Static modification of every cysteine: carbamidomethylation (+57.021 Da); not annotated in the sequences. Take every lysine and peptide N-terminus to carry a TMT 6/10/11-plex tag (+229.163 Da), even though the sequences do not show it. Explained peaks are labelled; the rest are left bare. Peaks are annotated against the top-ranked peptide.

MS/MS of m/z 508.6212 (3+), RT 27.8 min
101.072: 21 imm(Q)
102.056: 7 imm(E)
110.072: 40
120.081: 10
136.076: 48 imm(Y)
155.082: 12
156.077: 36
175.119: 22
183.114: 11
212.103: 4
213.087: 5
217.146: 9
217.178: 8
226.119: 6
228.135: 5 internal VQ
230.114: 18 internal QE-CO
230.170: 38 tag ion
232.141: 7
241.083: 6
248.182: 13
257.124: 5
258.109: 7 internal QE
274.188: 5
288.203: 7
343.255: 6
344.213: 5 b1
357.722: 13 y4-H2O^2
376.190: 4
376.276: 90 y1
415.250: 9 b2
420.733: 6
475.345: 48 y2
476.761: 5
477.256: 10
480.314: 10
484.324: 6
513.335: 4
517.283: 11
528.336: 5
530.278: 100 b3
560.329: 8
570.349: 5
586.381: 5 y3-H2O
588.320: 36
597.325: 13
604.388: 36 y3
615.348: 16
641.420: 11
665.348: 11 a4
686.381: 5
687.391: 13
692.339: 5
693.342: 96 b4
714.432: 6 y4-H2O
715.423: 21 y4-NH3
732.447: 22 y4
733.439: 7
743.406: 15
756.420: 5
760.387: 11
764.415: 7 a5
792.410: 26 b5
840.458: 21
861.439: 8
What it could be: {"NADYVQEVK": 0.99}
Modifications: only the fixed ones
Formula: C62[13C]8H112N14[15N]2O21
Calculated monoisotopic mass: 1522.8397 Da
Explained intensity: 58%
Bond coverage: 8 of 8
Taxon: Rattus norvegicus
Measured neutral mass: 1522.842 Da
Order not fixed by the main ion series: none

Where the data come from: The sample comes from Rattus norvegicus. Experimental condition: material: adenohypophysis; multiplexed conditions: negative control and GnRH (gonadorelin) treated. Proteins were digested with trypsin. Instrument = Q Exactive HF; fragmentation = HCD.